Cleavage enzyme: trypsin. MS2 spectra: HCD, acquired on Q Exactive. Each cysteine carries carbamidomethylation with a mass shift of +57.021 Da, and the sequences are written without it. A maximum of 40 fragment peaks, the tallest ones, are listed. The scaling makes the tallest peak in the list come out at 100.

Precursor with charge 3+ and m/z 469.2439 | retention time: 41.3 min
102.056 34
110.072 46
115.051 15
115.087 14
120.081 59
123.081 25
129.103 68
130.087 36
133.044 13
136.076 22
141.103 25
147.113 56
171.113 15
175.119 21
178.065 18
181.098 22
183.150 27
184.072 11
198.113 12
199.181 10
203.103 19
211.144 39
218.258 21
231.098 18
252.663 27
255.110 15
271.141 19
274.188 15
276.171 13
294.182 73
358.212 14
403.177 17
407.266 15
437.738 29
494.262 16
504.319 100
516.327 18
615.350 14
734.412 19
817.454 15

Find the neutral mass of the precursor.
1404.710 Da = 3 × (m/z − 1.00728).

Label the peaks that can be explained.
imm(E)	102.06
imm(F)	120.08
y1-H2O	129.10
y1-NH3	130.09
a1	133.04
y1	147.11
int PL-CO	183.15
int TE-CO	203.10
int PL	211.14
int TE	231.10
y4++	252.66
y2-H2O	276.17
y2	294.18
int PLF	358.21
b2	403.18
y3	407.27
y4	504.32
y5-H2O	615.35
y6	734.41

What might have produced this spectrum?
CK[+114.0429]PTATEPLFK, very high, 99%